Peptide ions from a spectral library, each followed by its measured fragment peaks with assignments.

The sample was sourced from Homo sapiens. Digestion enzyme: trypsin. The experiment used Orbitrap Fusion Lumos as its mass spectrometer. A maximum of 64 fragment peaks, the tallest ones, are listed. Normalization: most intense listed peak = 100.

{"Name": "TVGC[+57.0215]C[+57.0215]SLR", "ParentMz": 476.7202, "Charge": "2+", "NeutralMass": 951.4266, "peaks": {"101.071": 4, "110.072": 2, "110.597": 1, "120.081": 1, "128.108": 1, "129.103": 6, "131.036": 1, "134.815": 1, "136.077": 2, "147.081": 1, "147.113": 1, "173.129": [81, "a2"], "175.120": [18, "y1"], "186.124": 1, "197.129": 1, "201.124": [12, "b2"], "202.043": 1, "215.139": 2, "218.061": [1, "internal-GC[+57.0215]"], "243.135": 2, "268.138": [2, "y4++"], "284.011": 9, "313.025": 3, "348.159": [2, "y5++"], "356.175": 14, "361.199": 8, "362.997": 1, "375.234": [3, "y3"], "376.668": [2, "y6++"], "427.703": 2, "455.224": 2, "535.267": [9, "y4"], "651.805": 2, "689.362": 6, "694.316": 2, "695.298": [6, "y5"], "735.301": [2, "y6-NH3"], "752.320": [100, "y6"], "779.355": 11, "797.368": 5, "823.367": 2, "851.391": [4, "y7"], "865.446": 7, "929.450": 7, "931.479": 12}}
Confidence: high